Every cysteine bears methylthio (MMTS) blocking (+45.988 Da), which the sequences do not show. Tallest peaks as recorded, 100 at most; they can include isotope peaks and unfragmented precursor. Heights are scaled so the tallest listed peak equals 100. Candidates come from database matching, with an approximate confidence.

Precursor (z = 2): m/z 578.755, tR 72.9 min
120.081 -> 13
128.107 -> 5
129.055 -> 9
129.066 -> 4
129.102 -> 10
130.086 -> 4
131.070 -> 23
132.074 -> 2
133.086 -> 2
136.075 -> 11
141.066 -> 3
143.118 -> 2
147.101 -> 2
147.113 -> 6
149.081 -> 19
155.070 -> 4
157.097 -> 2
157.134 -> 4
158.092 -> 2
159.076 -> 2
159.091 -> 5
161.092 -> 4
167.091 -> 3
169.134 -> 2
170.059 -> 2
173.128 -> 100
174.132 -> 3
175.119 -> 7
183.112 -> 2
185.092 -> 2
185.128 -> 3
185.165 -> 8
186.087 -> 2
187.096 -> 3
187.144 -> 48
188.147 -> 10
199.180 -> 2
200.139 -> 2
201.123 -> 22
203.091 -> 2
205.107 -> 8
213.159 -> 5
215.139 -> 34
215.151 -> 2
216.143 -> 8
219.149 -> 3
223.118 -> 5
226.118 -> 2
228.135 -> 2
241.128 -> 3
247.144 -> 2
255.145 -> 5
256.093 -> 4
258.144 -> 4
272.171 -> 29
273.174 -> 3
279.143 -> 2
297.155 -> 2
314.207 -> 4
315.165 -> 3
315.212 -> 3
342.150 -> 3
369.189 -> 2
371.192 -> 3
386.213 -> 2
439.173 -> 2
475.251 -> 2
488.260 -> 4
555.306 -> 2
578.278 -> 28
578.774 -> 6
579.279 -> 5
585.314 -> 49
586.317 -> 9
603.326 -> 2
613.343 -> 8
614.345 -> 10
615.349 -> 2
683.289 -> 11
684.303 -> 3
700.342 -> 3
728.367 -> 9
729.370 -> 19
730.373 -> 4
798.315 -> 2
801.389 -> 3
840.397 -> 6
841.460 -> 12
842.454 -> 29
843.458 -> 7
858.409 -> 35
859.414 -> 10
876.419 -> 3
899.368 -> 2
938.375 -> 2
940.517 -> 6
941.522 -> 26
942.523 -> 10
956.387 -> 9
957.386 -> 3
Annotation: 120.081 -> imm F, 129.102 -> int. VG-CO, 141.066 -> int. GT-H2O, 157.097 -> int. VG, 158.092 -> y(1)-NH3, 159.076 -> int. GT, 173.128 -> a(2), 174.132 -> a(2)+i, 175.119 -> y(1), 183.112 -> b(2)-H2O, 201.123 -> b(2), 255.145 -> y(2)-NH3, 258.144 -> b(3), 272.171 -> y(2), 273.174 -> y(2)+i, 342.150 -> y(5)²⁺, 439.173 -> y(3), 488.260 -> y(4)-H3PO4, 585.314 -> y(5)-H3PO4, 586.317 -> y(5)-H3PO4+i, 683.289 -> y(5), 798.315 -> y(6), 801.389 -> y(7)-H3PO4, 858.409 -> y(8)-H3PO4, 859.414 -> y(8)-H3PO4+i, 899.368 -> y(7), 938.375 -> y(8)-H2O, 956.387 -> y(8), 957.386 -> y(8)+i
Putative IDs:
1. TVGTDPFS(ph)PR, 98%
Mods: phosphorylation on S8 | Formula: C47H74N13O19P | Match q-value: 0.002 | Observed mass: 1155.495 Da

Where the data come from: Origin (species): Marchantia polymorpha. Digested with trypsin. Which instrument and fragmentation? Orbitrap Exploris 480 and HCD.